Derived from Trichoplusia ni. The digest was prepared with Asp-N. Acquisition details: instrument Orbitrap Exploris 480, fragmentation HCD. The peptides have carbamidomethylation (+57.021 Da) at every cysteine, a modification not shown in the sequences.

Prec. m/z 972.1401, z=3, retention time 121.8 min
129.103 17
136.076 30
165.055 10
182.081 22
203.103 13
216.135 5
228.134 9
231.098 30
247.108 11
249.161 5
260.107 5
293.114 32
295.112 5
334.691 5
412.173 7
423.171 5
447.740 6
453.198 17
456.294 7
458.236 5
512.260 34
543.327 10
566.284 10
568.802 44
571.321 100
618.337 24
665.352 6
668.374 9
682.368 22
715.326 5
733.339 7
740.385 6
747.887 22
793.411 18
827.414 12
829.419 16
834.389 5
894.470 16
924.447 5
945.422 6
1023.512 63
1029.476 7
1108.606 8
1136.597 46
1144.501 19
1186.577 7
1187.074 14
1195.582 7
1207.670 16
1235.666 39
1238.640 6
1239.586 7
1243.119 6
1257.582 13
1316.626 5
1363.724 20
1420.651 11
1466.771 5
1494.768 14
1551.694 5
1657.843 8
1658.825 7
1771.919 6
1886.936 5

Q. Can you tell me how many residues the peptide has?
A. Residues: 25.

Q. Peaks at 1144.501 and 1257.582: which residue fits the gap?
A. Observed 113.081, residue mass 113.084, matched to leucine or isoleucine (L/I).

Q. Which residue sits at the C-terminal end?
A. Tyrosine, i.e. Y.

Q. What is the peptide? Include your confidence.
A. DSRVLPPEELVQMYIDSDSKSLTEY
Certainty: 99%
Close rivals: none in contention

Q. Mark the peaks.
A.
* 136.076 = immonium Y
* 182.081 = y1
* 203.103 = int(TE-28)
* 216.135 = int(SK)
* 228.134 = int(VQ)
* 231.098 = int(TE)
* 260.107 = int(QM)
* 293.114 = y2-18
* 295.112 = int(MY)
* 334.691 = b6^2
* 412.173 = y3
* 423.171 = int(QMY)
* 447.740 = b8^2
* 453.198 = int(PPEE)
* 456.294 = int(SRVL)
* 458.236 = b4
* 512.260 = b9^2
* 543.327 = a5
* 566.284 = int(PPEEL)
* 568.802 = b10^2
* 571.321 = b5
* 618.337 = b11^2
* 665.352 = int(PPEELV)
* 668.374 = b6
* 682.368 = b12^2
* 740.385 = y6
* 747.887 = b13^2
* 827.414 = y7
* 829.419 = b14^2
* 894.470 = b8
* 1023.512 = b9
* 1029.476 = y9
* 1108.606 = a10
* 1136.597 = b10
* 1144.501 = y10
* 1186.577 = b21-18^2
* 1187.074 = b21-17^2
* 1195.582 = b21^2
* 1207.670 = a11
* 1235.666 = b11
* 1239.586 = y11-18
* 1243.119 = b22-18^2
* 1257.582 = y11
* 1363.724 = b12
* 1420.651 = y12
* 1466.771 = a13
* 1494.768 = b13
* 1551.694 = y13
* 1657.843 = b14

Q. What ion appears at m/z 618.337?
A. Ion: b11^2. m/z: 618.337. Corresponds to the first 11 residues (DSRVLPPEELV), charge 2+.

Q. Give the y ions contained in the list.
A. y1, y3, y6, y7, y9, y10, y11, y12 and y13.

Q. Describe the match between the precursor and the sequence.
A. From the calculated m/z, 972.1391, an error of +1.1 ppm follows.

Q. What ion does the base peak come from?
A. The ion observed at m/z 571.321 is b5. It represents the first 5 residues (DSRVL), charge 1+.